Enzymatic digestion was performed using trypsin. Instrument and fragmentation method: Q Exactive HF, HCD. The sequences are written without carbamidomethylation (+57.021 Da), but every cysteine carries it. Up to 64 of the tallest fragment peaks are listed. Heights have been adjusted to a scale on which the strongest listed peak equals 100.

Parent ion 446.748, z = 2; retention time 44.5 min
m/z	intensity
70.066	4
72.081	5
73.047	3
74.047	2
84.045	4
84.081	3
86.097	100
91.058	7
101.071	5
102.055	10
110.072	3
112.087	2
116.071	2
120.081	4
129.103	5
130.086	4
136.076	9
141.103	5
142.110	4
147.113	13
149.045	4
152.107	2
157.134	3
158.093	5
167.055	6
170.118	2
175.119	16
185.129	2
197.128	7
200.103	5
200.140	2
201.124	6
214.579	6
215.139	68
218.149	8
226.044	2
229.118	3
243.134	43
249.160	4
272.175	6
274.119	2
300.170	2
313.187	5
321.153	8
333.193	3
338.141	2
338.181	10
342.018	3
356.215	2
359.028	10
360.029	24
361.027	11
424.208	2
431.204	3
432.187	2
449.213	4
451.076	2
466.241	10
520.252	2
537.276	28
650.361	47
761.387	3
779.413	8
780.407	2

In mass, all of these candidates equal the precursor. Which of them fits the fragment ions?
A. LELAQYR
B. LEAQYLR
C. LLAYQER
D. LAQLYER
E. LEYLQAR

A: LELAQYR.

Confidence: 99%
Assignments: 175.119 [y(1)] | 338.181 [y(2)] | 466.241 [y(3)] | 537.276 [y(4)] | 650.361 [y(5)] | 779.413 [y(6)] | 243.134 [b(2)] | 356.215 [b(3)] | 158.093 [y(1)-NH3] | 321.153 [y(2)-NH3] | 449.213 [y(3)-NH3] | 520.252 [y(4)-NH3] | 761.387 [y(6)-H2O] | 215.139 [a(2)] | 157.134 [internal LA-CO] | 185.129 [internal LA] | 200.103 [internal AQ] | 313.187 [internal LAQ] | 84.045 [immonium E-H2O] | 86.097 [immonium L/I] | 101.071 [immonium Q] | 102.055 [immonium E] | 112.087 [immonium R-NH3] | 136.076 [immonium Y]